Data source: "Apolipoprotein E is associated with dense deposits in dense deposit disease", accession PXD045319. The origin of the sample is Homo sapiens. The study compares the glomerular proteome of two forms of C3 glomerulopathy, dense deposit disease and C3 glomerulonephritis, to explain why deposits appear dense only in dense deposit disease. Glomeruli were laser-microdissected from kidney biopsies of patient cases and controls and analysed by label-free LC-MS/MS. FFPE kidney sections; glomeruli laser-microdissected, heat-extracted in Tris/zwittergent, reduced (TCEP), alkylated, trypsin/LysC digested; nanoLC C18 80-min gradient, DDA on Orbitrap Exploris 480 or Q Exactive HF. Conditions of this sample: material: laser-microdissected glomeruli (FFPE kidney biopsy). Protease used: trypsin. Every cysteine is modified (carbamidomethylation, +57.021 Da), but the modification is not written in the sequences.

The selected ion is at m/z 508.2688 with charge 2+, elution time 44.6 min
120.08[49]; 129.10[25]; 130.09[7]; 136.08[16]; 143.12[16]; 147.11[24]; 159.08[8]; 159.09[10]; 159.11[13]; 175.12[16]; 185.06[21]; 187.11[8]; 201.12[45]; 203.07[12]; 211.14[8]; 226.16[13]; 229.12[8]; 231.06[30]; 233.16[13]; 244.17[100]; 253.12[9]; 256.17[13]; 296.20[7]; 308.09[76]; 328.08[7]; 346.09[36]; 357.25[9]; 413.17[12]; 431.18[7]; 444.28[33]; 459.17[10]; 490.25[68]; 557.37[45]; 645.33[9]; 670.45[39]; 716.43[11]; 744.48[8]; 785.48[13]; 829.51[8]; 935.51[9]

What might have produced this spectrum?
DN[+0.9840]DLISLPK (prob. 0.98)

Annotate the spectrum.
147.11 y1
244.17 y2
357.25 y3
444.28 y4
557.37 y5
670.45 y6
785.48 y7
231.06 b2
346.09 b3
459.17 b4
129.10 y1-H2O
130.09 y1-NH3
226.16 y2-H2O
328.08 b3-H2O
203.07 a2
431.18 a4
201.12 IS internal
211.14 LP internal
229.12 DL internal

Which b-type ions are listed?
b2, b3 and b4.

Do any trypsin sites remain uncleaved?
None present.